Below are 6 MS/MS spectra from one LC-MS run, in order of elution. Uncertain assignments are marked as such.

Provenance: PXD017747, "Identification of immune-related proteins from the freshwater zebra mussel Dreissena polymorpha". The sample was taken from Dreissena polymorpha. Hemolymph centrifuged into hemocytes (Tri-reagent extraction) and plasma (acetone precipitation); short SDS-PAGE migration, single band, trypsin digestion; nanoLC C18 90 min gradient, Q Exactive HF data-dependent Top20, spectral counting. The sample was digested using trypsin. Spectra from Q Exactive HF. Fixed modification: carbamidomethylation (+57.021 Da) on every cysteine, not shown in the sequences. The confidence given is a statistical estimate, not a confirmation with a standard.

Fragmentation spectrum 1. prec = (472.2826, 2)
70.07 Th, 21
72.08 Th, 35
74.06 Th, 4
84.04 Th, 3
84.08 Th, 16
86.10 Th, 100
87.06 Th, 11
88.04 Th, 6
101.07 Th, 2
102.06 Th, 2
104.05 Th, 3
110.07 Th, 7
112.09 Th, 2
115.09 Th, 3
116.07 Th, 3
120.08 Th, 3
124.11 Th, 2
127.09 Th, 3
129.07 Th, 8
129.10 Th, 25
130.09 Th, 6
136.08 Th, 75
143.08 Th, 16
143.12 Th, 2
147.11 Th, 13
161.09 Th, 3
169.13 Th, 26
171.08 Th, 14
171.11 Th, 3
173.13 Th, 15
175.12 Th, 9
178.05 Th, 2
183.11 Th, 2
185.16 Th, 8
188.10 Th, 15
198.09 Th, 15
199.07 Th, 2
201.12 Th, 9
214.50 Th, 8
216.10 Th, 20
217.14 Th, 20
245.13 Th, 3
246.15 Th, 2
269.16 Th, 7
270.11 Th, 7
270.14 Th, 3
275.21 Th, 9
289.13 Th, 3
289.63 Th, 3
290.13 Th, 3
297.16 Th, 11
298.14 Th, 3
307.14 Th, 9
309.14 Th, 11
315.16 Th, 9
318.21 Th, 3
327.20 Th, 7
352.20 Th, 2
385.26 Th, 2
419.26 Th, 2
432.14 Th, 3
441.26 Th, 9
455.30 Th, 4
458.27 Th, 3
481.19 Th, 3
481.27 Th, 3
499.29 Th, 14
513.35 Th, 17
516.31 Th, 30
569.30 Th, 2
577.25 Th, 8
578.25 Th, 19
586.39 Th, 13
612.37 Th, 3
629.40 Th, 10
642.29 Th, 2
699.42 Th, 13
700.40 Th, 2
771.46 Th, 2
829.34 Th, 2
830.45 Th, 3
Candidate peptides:
  NTVIPTK(+43.01)K	85%
  something unlisted	15%
Chemical formula: C41H74N12O13
Precursor error: +0.9 ppm
Bond coverage: 6 of 7
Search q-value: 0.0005
Source protein: Uncharacterized protein (DPMN_156142, A0A9D4FP92)
Matched peaks:
70.07: imm(P)
72.08: imm(V)
74.06: imm(T)
84.08: imm(K-17)
86.10: imm(L/I)
87.06: a1
129.10: y1-18
130.09: y1-17
147.11: y1
173.13: int(TV-28)
183.11: int(TV-18)
188.10: a2
198.09: b2-18
199.07: b2-17
201.12: int(TV)
216.10: b2
297.16: b3-18
298.14: b3-17
315.16: b3
318.21: y2
419.26: y3
499.29: y4-17
516.31: y4
612.37: y5-17
629.40: y5

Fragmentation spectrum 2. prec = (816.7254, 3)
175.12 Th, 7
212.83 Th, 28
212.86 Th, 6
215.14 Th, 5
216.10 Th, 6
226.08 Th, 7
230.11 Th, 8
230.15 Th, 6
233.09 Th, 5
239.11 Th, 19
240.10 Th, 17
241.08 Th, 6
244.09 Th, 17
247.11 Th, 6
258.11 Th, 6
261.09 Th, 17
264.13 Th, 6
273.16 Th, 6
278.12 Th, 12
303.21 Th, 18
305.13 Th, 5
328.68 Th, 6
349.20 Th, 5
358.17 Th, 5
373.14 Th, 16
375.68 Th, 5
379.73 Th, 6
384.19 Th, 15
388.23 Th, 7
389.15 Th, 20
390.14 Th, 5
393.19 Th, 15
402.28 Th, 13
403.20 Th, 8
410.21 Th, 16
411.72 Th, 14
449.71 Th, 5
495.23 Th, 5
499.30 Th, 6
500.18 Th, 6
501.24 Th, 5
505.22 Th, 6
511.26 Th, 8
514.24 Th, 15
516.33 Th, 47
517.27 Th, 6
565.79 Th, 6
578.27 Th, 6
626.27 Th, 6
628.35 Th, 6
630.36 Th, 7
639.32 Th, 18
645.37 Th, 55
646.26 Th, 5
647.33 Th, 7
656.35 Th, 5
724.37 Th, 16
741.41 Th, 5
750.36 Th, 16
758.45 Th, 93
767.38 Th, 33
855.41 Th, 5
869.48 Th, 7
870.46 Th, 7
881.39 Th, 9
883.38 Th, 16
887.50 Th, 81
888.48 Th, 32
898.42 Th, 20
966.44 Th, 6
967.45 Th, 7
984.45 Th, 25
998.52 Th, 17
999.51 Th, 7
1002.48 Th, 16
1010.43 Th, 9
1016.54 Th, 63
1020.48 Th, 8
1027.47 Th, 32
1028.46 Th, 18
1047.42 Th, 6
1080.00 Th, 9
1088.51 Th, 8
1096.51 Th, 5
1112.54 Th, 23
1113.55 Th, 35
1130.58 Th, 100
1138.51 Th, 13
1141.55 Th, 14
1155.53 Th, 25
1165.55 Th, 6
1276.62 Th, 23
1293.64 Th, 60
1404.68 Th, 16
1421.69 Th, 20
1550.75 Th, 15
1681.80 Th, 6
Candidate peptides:
  TK(+43.01)HTQQMEQYNEELENVRK	70%
  (+43.01)-TKHTQQMEQYNEELENVRK	20%
Too few site-determining ions to place the modification firmly.
Matched peaks (top candidate):
216.10: int(NE-28)
226.08: int(NE-18)
230.11: int(TQ)
233.09: int(ME-28)
239.11: int(HT)
240.10: int(EQ-18)
244.09: int(NE)
258.11: int(EQ)
261.09: int(ME)
273.16: b2
278.12: int(YN)
303.21: y2
358.17: int(TQQ)
373.14: int(NEE)
375.68: b6-17^2
379.73: y6^2
384.19: b6^2
389.15: int(QME)
393.19: b3-17
402.28: y3
410.21: b3
449.71: b7^2
495.23: int(HTQQ)
499.30: y4-17
505.22: b8-18^2
511.26: b4
514.24: b8^2
516.33: y4
565.79: y9^2
578.27: b9^2
628.35: y5-17
639.32: b5
645.37: y5
647.33: y10^2
750.36: b6-17
758.45: y6
767.38: b6
869.48: y7-18
870.46: y7-17
881.39: b7-17
887.50: y7
898.42: b7
998.52: y8-18
999.51: y8-17
1010.43: b8-17
1016.54: y8
1027.47: b8
1080.00: y17-17^2
1088.51: y17^2
1113.55: y9-17
1130.58: y9
1138.51: b9-17
1155.53: b9
1165.55: y18-17^2
1276.62: y10-17
1293.64: y10
1404.68: y11-17
1421.69: y11
1550.75: y12
1681.80: y13

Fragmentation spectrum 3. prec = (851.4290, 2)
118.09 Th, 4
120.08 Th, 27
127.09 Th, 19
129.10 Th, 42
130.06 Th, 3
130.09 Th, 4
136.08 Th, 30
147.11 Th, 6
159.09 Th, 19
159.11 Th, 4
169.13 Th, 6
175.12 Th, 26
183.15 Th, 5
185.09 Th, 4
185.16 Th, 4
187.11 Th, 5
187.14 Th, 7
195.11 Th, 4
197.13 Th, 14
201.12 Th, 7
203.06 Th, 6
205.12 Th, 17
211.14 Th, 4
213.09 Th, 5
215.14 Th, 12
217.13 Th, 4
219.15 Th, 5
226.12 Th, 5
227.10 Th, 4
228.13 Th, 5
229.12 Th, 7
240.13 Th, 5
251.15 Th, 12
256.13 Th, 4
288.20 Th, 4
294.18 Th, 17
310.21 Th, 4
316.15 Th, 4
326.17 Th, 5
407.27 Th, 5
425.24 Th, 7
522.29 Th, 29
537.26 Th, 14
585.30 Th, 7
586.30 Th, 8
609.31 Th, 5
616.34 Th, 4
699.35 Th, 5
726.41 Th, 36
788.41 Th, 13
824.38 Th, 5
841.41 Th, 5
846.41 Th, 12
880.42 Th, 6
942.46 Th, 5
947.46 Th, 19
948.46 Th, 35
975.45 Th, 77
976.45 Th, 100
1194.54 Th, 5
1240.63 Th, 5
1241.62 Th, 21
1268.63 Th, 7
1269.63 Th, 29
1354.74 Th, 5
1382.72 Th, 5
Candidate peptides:
  IERADNFEPPVLDSV as its M+1 isotope	99%
Chemical formula: C75H117N19O26
Bond coverage: 7 of 14
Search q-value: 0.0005
Source protein: Small ribosomal subunit protein eS1 (DPMN_115966, A0A9D4KNV9)
Matched peaks:
118.09: y1
120.08: imm(F)
187.11: y2-18
205.12: y2
215.14: a2
294.18: int(PPV)
310.21: int(PVL)
316.15: int(LDS)
407.27: int(PPVL)
425.24: int(PVLD)
522.29: int(PPVLD)
585.30: b5
586.30: b5 iso1
699.35: b6
726.41: y7
846.41: b7
947.46: a8
948.46: a8 iso1
975.45: b8
976.45: b8 iso1
1240.63: a11
1241.62: a11 iso1
1268.63: b11
1269.63: b11 iso1

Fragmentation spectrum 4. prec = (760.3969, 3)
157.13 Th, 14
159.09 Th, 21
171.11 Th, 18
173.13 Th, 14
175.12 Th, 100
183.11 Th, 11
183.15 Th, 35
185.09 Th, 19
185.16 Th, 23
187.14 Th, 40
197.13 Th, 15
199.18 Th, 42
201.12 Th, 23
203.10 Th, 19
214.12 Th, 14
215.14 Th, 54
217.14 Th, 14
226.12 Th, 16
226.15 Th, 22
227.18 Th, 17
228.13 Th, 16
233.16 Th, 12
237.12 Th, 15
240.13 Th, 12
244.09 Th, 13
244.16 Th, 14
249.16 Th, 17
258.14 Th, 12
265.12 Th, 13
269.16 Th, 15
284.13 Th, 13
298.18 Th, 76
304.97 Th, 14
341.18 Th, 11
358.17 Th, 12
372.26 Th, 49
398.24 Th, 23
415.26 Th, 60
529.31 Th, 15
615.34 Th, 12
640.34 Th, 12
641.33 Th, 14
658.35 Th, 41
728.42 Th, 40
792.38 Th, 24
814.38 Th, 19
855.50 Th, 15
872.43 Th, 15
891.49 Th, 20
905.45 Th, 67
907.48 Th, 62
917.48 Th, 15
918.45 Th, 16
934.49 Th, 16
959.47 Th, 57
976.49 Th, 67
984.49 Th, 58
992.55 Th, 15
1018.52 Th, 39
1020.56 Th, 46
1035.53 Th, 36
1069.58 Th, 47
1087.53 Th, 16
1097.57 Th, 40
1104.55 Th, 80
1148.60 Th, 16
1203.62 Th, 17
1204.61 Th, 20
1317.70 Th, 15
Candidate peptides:
  GIIWDRENLFTYLENPK(+43.01)K	60%
  GIIWDRENLFTYLENPKK(+43.01)	30%
Too few site-determining ions to place the modification firmly.
Source protein: Cytochrome c domain-containing protein (DPMN_149556, A0A9D4FHL8)
Matched peaks (top candidate):
159.09: imm(W)
171.11: b2
398.24: y3-17
415.26: y3
529.31: y4
640.34: y5-18
641.33: y5-17
658.35: y5
905.45: y14^2
917.48: y7-17
934.49: y7
984.49: b8
1018.52: y8-17
1035.53: y8
1097.57: b9

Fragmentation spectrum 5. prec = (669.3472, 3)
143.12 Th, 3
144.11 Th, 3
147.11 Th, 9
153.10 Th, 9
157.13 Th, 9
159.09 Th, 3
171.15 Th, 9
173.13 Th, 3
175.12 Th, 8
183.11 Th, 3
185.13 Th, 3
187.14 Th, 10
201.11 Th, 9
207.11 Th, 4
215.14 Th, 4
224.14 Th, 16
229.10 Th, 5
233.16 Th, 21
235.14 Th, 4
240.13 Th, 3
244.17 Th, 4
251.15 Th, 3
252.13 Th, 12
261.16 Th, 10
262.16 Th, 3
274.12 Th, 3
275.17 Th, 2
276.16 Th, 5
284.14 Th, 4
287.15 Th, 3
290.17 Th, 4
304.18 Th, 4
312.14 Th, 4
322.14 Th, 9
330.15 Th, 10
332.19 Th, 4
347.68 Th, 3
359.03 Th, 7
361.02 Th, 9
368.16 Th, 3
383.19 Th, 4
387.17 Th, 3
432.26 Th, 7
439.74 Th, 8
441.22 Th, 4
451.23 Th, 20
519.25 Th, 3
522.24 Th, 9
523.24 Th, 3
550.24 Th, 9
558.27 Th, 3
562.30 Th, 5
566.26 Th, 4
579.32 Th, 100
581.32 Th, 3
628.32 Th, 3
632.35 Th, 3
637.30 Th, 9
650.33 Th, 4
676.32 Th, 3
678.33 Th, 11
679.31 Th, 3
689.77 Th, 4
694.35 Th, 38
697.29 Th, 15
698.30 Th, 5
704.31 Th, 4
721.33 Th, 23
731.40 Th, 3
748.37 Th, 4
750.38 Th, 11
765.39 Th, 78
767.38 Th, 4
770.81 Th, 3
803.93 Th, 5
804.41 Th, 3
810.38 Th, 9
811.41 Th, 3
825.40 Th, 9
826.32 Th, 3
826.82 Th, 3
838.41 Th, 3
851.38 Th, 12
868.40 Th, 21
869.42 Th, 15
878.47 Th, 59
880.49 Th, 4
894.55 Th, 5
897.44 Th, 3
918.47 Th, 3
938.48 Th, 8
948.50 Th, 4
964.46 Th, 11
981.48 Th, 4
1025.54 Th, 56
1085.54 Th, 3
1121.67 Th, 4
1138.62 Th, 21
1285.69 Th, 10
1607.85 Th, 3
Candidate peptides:
  (+43.01)-KPMTGYFLFLADFREK	85%
  something unlisted	15%
Chemical formula: C95H140N22O24S
Precursor error: +3.3 ppm
Bond coverage: 11 of 15
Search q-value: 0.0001
Matched peaks:
144.11: a1
147.11: y1
157.13: int(LA-28)
185.13: int(LA)
201.11: int(PM-28)
229.10: int(PM)
233.16: int(FL-28)
251.15: b2-18
252.13: b2-17
261.16: int(FL)
290.17: y4^2
304.18: int(FR)
312.14: int(PMT-18)
322.14: int(TGY)
330.15: int(PMT)
347.68: y5^2
368.16: int(GYF)
387.17: int(PMTG)
432.26: y3
439.74: y7^2
550.24: int(PMTGY)
558.27: b5
562.30: y4-17
579.32: y4
694.35: y5
704.31: b6-17
721.33: b6
748.37: y6-17
765.39: y6
803.93: y13^2
851.38: b7-17
868.40: b7
878.47: y7
964.46: b8-17
981.48: b8
1025.54: y8
1138.62: y9
1285.69: y10

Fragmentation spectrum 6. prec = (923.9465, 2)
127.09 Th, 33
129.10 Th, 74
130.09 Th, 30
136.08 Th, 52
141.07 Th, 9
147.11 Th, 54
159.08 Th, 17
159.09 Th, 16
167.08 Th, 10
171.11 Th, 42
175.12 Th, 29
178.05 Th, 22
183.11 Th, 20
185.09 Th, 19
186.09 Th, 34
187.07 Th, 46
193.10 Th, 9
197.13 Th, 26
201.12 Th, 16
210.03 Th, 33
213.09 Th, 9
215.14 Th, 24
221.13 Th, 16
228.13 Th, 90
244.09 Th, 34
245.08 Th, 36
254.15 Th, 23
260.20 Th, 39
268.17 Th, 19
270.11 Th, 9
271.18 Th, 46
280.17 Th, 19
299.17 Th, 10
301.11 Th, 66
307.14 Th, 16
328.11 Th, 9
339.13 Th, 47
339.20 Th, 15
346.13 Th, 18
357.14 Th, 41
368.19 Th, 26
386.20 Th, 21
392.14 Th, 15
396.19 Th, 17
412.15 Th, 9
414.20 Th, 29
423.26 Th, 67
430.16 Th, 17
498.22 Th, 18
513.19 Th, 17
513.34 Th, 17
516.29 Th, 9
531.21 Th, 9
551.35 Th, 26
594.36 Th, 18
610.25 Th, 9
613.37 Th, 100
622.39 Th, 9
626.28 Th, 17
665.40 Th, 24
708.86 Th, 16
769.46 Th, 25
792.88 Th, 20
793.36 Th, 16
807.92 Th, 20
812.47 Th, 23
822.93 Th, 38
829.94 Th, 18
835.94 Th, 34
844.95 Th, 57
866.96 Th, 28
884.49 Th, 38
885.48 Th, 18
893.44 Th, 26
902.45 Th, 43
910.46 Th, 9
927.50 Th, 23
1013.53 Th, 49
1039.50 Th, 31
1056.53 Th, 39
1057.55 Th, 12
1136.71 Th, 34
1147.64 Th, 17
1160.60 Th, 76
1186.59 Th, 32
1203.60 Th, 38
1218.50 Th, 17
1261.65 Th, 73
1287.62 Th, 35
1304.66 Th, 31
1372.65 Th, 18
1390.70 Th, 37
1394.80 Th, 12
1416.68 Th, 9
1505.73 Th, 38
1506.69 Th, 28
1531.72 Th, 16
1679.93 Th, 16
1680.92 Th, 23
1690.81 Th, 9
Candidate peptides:
  IGGADETFEDFAK(+43.01)YLK	90%
Chemical formula: C84H123N19O28
Precursor error: -0.0 ppm
Bond coverage: 14 of 15
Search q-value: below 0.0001
Source protein: ADF-H domain-containing protein (DPMN_093834, A0A9D4R1D6)
Matched peaks:
129.10: y1-18
130.09: y1-17
136.08: imm(Y)
147.11: y1
171.11: b2
186.09: int(GGA)
228.13: b3
244.09: int(GAD)
260.20: y2
271.18: a4
299.17: b4
301.11: int(GGAD)
328.11: int(DET-18)
346.13: int(DET)
386.20: a5
392.14: int(FED)
396.19: b5-18
414.20: b5
423.26: y3
594.36: y4
626.28: b7-18
665.40: y5
812.47: y6
910.46: y7-17
927.50: y7
1039.50: y8-17
1056.53: y8
1203.60: y9
1287.62: y10-17
1304.66: y10
1416.68: y11-17